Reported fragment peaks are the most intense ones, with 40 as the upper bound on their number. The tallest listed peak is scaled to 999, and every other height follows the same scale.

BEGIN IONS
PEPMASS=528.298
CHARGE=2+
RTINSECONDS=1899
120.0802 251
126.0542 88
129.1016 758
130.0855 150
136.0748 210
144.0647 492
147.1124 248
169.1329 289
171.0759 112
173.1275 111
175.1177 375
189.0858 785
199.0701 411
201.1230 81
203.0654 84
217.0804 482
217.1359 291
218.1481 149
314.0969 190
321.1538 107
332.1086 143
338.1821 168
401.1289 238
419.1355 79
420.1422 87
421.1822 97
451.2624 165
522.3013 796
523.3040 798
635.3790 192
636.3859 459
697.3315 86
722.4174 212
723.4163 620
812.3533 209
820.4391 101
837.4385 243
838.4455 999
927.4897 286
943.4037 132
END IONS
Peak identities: 147.1124 y1, 218.1481 y2, 927.4897 y9, 838.4455 b8, 129.1016 y1-H2O, 130.0855 y1-NH3, 201.1230 y2-NH3, 820.4391 b8-H2O, 120.0802 imm F
Candidates, best first:
#1 KSTGFFGIAK | 0.90
PTMs: none
Elemental formula: C50H78N12O13
Theoretical neutral mass: 1054.5811 Da
Matched intensity: 26%
Bond coverage: 3 of 9
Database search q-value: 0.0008
Source protein: Exocyst complex component 6 (sec-15, Q18286)
Protein's organism: Caenorhabditis elegans
Measured neutral mass: 1054.581 Da
Stretches of unproven order: S2-I8

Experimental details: Derived from Caenorhabditis elegans. Conditions of this sample: material: embryos; treatment: heat stress (26 °C); extract: GFP-Trap immunoprecipitation. The peptides come from proteins digested with trypsin. Instrument: Orbitrap Exploris 480 (fragmentation by HCD).